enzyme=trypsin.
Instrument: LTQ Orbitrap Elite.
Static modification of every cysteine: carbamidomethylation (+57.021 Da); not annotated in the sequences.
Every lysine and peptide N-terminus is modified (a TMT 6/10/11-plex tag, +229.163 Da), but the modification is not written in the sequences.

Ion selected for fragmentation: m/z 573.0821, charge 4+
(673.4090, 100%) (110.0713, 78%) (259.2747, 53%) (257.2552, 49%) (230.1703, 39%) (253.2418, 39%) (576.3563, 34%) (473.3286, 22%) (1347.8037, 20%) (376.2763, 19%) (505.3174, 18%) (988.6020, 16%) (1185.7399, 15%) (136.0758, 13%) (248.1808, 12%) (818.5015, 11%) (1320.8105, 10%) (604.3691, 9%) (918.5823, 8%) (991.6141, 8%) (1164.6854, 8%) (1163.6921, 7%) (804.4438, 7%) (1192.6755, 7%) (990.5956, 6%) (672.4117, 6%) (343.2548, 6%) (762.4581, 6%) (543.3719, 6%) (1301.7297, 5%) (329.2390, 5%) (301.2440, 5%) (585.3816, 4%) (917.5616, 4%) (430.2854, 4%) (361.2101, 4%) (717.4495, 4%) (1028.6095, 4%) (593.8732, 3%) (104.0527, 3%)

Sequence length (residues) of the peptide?
14 residues long.

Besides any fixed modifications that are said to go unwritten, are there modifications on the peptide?
None.

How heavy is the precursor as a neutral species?
2288.299 Da [(m/z − 1.00728) × 4].

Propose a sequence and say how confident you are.
MISKPIGYHMPAEK, 99%

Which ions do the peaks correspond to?
104.0527 (Imm-M); 110.0713 (Imm-H); 136.0758 (Imm-Y); 230.1703 (intact tag); 361.2101 (b1); 376.2763 (y1); 505.3174 (y2); 576.3563 (y3); 673.4090 (y4); 804.4438 (y5); 918.5823 (b4); 1185.7399 (b7)

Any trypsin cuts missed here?
None were missed.

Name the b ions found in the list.
b1, b4 and b7.

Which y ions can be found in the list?
y1, y2, y3, y4 and y5.

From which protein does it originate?
Mesencephalic astrocyte-derived neurotrophic factor homolog (MGAL_10B080209, A0A8B6DAP3), residues 89 to 102.